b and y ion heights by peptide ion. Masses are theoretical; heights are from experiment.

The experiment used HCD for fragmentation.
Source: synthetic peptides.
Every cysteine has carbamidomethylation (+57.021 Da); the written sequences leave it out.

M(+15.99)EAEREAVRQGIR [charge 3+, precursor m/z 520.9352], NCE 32
[
175.1190[65] = y_1
277.0853[10] = b_2
315.1957[4] = y_5 2+
345.2245[12] = y_3
348.1224[4] = b_3
364.7299[6] = y_6 2+
381.6580[3] = b_6 2+
400.2485[100] = y_7 2+
417.1765[6] = b_7 2+
464.7698[19] = y_8 2+
473.2831[25] = y_4
477.1650[3] = b_4
542.8203[24] = y_9 2+
544.7613[16] = b_9 2+
607.3416[1] = y_10 2+
608.7906[3] = b_10 2+
633.2661[3] = b_5
637.3013[10] = b_11 2+
642.8602[6] = y_11 2+
693.8433[37] = b_12 2+
707.3815[3] = y_12 2+
762.3087[15] = b_6
]

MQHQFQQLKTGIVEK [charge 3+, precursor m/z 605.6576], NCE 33
[
147.1128[86] = y_1
260.1064[33] = b_2
276.1554[42] = y_2
336.6497[5] = b_5 2+
375.2238[28] = y_3
397.1653[39] = b_3
400.6790[8] = b_6 2+
464.7083[6] = b_7 2+
525.2238[20] = b_4
545.3293[24] = y_5
585.2979[7] = b_9 2+
635.8217[6] = b_10 2+
645.8745[21] = y_11 2+
646.3770[84] = y_6
672.2922[15] = b_5
709.9037[27] = y_12 2+
720.8745[11] = b_12 2+
770.4086[11] = b_13 2+
774.4720[51] = y_7
778.4332[100] = y_13 2+
800.3508[27] = b_6
834.9299[6] = b_14 2+
842.4625[5] = y_14 2+
887.5560[18] = y_8
928.4094[21] = b_7
1015.6146[10] = y_9
1041.4934[23] = b_8
1143.6732[7] = y_10
1290.7416[16] = y_11
]

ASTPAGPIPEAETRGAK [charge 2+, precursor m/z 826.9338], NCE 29
[
428.2140[2] = b_5
479.7513[4] = y_9 2+
485.2354[1] = b_6
532.3202[3] = y_5
584.8196[5] = y_11 2+
613.3304[12] = y_12 2+
648.8489[2] = y_13 2+
661.3628[1] = y_6
695.3723[4] = b_8
697.3754[100] = y_14 2+
732.3999[4] = y_7
747.8992[18] = y_15 2+
958.4952[42] = y_9
1168.6321[17] = y_11
1225.6536[13] = y_12
1296.6907[4] = y_13
1393.7434[9] = y_14
]

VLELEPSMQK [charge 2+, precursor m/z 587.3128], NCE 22
[
147.1128[4] = y_1
213.1598[63] = b_2
275.1714[3] = y_2
295.6520[3] = y_5 2+
342.2024[34] = b_3
406.2119[1] = y_3
455.2864[13] = b_4
481.2366[12] = y_8 2+
493.2439[2] = y_4
537.7786[15] = y_9 2+
584.3290[19] = b_5
590.2966[73] = y_5
719.3392[34] = y_6
832.4233[49] = y_7
899.4543[1] = b_8
961.4659[100] = y_8
1027.5128[2] = b_9
1074.5499[7] = y_9
]